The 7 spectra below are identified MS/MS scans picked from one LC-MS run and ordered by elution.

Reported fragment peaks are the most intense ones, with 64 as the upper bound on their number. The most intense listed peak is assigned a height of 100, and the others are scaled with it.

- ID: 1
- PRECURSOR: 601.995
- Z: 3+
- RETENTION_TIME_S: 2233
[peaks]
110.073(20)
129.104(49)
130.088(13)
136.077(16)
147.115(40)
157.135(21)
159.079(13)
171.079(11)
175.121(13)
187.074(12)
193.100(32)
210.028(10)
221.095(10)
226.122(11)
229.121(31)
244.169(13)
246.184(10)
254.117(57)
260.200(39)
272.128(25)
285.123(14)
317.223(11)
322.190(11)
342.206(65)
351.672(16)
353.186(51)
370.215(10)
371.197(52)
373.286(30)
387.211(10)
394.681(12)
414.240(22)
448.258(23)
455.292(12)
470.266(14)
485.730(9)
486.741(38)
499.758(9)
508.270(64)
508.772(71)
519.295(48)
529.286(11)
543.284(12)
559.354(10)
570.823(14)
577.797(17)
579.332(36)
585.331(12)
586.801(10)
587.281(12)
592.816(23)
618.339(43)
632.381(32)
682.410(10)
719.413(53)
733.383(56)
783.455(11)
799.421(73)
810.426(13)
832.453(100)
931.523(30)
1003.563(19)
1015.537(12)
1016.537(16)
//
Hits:
- AIHGEHGVGNLSLATATR, secure
Modified residues: none
Order taken from the database: A1-I2, G4-G7, G9-N10, T15-T17
Peak assignments:
- 110.073: imm(H)
- 157.135: a2+
- 175.121: y1+
- 322.190: b3+
- 351.672: b7++
- 448.258: y4+
- 486.741: b10++
- 519.295: y5+
- 543.284: b11++
- 577.797: b12-H2O++
- 586.801: b12++
- 632.381: y6+
- 719.413: y7+
- 733.383: y15-NH3++
- 810.426: y16++
- 1003.563: y10+

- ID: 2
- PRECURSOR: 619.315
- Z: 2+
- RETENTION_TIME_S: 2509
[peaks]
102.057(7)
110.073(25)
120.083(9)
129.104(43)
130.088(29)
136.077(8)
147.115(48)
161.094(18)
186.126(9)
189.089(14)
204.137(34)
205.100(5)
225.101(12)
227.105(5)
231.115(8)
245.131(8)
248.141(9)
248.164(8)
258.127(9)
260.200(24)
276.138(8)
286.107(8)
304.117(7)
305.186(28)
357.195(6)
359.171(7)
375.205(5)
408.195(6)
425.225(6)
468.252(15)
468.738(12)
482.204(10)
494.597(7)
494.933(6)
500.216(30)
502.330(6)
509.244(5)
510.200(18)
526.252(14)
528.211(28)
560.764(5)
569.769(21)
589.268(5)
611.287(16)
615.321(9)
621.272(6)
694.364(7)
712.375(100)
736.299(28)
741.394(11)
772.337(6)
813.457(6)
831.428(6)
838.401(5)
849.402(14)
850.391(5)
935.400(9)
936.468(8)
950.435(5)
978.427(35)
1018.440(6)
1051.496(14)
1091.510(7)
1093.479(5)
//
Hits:
- RSDFDDIEIK, secure
Modified residues: none
Order taken from the database: R1-D3, F4-D5, I7-E8
Peak assignments:
- 102.057: imm(E)
- 120.083: imm(F)
- 129.104: y1-H2O+
- 130.088: y1-NH3+
- 147.115: y1+
- 260.200: y2+
- 359.171: b3+
- 502.330: y4+
- 621.272: b5+
- 736.299: b6+
- 950.435: a8+
- 978.427: b8+
- 1091.510: b9+

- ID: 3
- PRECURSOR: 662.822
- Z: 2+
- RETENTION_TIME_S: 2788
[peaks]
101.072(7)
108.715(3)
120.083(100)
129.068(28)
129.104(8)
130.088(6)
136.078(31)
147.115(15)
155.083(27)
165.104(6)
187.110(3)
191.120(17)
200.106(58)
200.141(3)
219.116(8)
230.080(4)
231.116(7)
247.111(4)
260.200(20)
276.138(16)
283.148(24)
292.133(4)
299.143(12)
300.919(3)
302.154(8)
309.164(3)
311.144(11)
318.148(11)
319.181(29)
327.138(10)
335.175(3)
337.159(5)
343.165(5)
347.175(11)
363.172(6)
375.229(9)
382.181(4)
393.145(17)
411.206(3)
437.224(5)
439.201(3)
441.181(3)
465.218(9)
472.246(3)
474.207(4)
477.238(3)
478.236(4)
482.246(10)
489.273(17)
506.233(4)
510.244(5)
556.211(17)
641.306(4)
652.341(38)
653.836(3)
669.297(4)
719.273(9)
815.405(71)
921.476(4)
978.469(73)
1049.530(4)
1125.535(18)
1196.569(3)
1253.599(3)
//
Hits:
- AGAFYYYNDIK, secure
Modified residues: none
Order taken from the database: none
Peak assignments:
- 101.072: a2+
- 120.083: imm(F)
- 129.068: b2+
- 129.104: y1-H2O+
- 130.088: y1-NH3+
- 136.078: imm(Y)
- 147.115: y1+
- 191.120: int. AF-CO
- 200.106: b3+
- 219.116: int. AF
- 230.080: int. ND
- 260.200: y2+
- 276.138: int. GAF
- 283.148: int. FY-CO
- 299.143: int. YY-CO
- 311.144: int. FY
- 319.181: a4+
- 327.138: int. YY
- 343.165: int. NDI
- 347.175: b4+
- 375.229: y3+
- 382.181: int. AFY
- 393.145: int. YND
- 439.201: int. GAFY
- 441.181: int. YYN
- 472.246: y4-NH3+
- 474.207: int. FYY
- 482.246: a5+
- 489.273: y4+
- 506.233: int. YNDI
- 510.244: b5+
- 556.211: int. YYND
- 652.341: y5+
- 815.405: y6+
- 978.469: y7+
- 1125.535: y8+
- 1196.569: y9+
- 1253.599: y10+

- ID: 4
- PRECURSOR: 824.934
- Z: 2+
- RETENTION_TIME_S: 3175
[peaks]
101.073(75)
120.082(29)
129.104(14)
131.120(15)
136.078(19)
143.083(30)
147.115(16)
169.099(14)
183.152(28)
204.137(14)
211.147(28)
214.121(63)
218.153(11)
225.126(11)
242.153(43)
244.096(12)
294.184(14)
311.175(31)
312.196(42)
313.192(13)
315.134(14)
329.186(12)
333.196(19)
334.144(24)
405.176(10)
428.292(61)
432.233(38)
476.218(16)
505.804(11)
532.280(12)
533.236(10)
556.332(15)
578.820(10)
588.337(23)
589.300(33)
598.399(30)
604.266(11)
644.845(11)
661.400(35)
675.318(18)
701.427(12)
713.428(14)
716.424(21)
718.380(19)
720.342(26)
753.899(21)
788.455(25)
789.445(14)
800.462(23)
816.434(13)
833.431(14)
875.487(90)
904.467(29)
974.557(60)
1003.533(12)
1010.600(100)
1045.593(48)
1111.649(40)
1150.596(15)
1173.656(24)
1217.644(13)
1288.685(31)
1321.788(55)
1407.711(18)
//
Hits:
- IQAGEFVAIMGPSGSGK, secure
Modified residues: none
Order taken from the database: I1-Q2, G4-E5, P12-S15
Peak assignments:
- 101.073: imm(Q)
- 120.082: imm(F)
- 129.104: y1-H2O+
- 147.115: y1+
- 204.137: y2+
- 225.126: b2-NH3+
- 242.153: b2+
- 313.192: b3+
- 532.280: y6+
- 589.300: y7+
- 720.342: y8+
- 816.434: b8+
- 833.431: y9+
- 904.467: y10+
- 1003.533: y11+
- 1150.596: y12+
- 1407.711: y15+

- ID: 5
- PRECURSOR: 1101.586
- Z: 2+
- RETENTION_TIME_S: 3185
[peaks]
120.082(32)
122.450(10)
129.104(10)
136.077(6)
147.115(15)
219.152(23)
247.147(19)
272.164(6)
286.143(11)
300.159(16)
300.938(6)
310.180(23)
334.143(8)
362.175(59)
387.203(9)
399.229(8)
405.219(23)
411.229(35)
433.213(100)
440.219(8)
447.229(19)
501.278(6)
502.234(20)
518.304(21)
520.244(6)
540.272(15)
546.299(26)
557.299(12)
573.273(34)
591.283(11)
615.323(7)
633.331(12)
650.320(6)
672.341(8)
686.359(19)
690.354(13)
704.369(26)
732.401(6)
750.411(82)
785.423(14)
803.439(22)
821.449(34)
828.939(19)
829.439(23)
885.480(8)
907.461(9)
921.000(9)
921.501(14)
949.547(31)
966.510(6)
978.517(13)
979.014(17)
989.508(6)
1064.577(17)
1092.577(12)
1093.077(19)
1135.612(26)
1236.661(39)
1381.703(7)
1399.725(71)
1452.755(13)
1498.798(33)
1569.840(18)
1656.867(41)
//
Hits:
- FVDAISAVYTADKAPLETYK, secure
Modified residues: none
Order taken from the database: F1-V2, P15-L16
Peak assignments:
- 120.082: imm(F)
- 129.104: y1-H2O+
- 136.077: imm(Y)
- 147.115: y1+
- 219.152: a2+
- 247.147: b2+
- 272.164: int. AIS
- 286.143: int. VDA
- 300.159: int. DAI
- 310.180: y2+
- 362.175: b3+
- 399.229: int. VDAI
- 405.219: a4+
- 411.229: y3+
- 433.213: b4+
- 518.304: a5+
- 540.272: y4+
- 546.299: b5+
- 615.323: b6-H2O+
- 633.331: b6+
- 686.359: b7-H2O+
- 704.369: b7+
- 732.401: y6-H2O+
- 750.411: y6+
- 785.423: y14++
- 803.439: b8+
- 821.449: y7+
- 828.939: y15++
- 829.439: y15++ M+1
- 885.480: y16++
- 921.000: y17++
- 921.501: y17++ M+1
- 949.547: y8+
- 966.510: b9+
- 978.517: y18++
- 979.014: y18++ M+1
- 1064.577: y9+
- 1092.577: prec-H2O++
- 1093.077: prec-NH3++
- 1135.612: y10+
- 1236.661: y11+
- 1399.725: y12+
- 1452.755: b14+
- 1498.798: y13+
- 1569.840: y14+
- 1656.867: y15+

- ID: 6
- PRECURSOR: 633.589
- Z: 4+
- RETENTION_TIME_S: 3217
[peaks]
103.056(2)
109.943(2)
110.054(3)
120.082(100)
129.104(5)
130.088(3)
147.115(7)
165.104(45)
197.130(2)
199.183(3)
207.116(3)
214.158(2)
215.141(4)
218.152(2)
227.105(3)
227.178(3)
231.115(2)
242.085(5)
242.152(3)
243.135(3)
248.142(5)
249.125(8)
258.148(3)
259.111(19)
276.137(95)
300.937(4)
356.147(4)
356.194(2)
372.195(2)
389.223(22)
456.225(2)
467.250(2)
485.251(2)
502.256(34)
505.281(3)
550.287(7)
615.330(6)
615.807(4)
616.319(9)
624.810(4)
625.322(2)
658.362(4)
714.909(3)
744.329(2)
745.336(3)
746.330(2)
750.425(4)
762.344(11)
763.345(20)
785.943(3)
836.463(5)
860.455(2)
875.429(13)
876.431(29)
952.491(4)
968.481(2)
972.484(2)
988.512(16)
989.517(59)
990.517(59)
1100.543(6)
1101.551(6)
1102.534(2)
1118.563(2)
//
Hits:
- ELTNDSTVTAAIGSHIADKFIEAK, probable
Modified residues: none
Order taken from the database: E1-L2, T3-V8, G13-E22
Peak assignments:
- 120.082: imm(F)
- 129.104: y1-H2O+
- 130.088: y1-NH3+
- 147.115: y1+
- 215.141: a2+
- 218.152: y2+
- 243.135: b2+
- 658.362: y12++
- 714.909: y13++
- 750.425: y14++
- 785.943: y15++
- 836.463: y16++

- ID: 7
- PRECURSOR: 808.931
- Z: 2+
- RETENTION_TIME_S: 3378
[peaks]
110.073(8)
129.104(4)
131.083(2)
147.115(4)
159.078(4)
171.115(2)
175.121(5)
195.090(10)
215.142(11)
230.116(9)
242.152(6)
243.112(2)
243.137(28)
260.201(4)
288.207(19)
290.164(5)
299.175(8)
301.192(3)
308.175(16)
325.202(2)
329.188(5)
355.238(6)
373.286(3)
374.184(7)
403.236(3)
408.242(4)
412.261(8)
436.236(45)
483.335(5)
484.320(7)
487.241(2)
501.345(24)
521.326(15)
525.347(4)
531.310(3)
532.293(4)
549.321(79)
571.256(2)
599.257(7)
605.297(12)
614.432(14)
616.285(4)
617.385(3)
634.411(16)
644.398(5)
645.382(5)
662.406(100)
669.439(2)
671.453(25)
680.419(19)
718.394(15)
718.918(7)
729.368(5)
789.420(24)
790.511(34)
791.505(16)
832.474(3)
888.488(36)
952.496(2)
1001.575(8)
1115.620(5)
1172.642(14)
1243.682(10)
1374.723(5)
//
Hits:
- IEMAGNIVALSDDIR, secure
Modified residues: none
Order taken from the database: I1-E2, A9-L10, S11-D12
Peak assignments:
- 175.121: y1+
- 215.142: a2+
- 243.112: int. AGN
- 243.137: b2+
- 288.207: y2+
- 403.236: y3+
- 436.236: y8-NH3++
- 599.257: b6-NH3+
- 605.297: y5+
- 616.285: b6+
- 729.368: b7+
- 789.420: y7+
- 888.488: y8+
- 1001.575: y9+
- 1115.620: y10+
- 1172.642: y11+
- 1243.682: y12+
- 1374.723: y13+

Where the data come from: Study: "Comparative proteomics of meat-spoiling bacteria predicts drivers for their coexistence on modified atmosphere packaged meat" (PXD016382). Sample details: material: bacterial cells; medium: meat simulation medium; time: exponential growth phase. Proteins were cut into peptides with trypsin. Recorded with HCD fragmentation (instrument: Q Exactive HF-X).